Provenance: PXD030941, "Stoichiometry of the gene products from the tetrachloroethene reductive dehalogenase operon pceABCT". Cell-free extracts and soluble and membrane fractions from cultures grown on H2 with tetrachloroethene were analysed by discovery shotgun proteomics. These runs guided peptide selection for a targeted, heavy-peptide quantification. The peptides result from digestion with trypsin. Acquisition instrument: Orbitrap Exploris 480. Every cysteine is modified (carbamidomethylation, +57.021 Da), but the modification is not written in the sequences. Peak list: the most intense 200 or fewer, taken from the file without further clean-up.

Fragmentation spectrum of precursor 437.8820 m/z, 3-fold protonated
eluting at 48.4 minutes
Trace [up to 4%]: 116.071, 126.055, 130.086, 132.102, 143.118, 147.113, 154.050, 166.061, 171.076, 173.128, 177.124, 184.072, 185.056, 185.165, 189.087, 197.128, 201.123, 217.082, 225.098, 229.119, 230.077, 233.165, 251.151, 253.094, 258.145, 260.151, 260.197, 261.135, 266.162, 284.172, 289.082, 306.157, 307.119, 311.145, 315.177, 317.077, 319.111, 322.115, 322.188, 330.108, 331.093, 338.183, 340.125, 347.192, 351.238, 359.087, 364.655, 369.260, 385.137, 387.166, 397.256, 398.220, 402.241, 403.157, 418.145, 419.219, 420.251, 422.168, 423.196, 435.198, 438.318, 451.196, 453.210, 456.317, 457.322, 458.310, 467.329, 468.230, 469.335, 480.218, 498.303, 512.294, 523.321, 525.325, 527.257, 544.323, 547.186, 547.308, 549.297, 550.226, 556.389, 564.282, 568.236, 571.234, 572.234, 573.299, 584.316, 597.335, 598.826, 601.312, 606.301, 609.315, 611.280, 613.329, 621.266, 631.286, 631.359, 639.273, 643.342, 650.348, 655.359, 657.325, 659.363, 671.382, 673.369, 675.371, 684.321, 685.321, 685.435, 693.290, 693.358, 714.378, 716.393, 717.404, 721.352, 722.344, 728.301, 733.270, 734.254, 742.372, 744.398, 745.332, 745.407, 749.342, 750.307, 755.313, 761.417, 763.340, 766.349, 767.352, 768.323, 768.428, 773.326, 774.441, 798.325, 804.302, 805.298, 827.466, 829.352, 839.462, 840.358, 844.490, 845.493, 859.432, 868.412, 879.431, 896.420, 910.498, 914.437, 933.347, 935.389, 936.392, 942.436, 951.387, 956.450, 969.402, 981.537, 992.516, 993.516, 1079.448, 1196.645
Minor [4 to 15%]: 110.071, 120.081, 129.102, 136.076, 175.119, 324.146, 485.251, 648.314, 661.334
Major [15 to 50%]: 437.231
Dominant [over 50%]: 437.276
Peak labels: y1 at 147.113; y2 at 284.172; y3 at 397.256; y4 at 544.323; y5 at 673.369; y6 at 744.398; y7 at 859.432; b2 at 253.094; b3 at 340.125; b4 at 453.210; b5 at 568.236; b6 at 639.273; b7 at 768.323; y1-H2O at 129.102; y1-NH3 at 130.086; y2-H2O at 266.162; y5-H2O at 655.359; b3-H2O at 322.115; b4-H2O at 435.198; b5-H2O at 550.226; b6-H2O at 621.266; b7-H2O at 750.307; a2 at 225.098; a6 at 611.280; internal HSI at 338.183; internal FIH at 398.220; H immonium at 110.071; F immonium at 120.081; y6 M+1 at 745.407
Candidates, best first:
1. DHSIDAEFIHK: 99%
PTMs: none; Molecular formula: C58H86N16O19; Calculated mass: 1310.6255 Da; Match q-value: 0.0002; Stretches of unproven order: D1-H2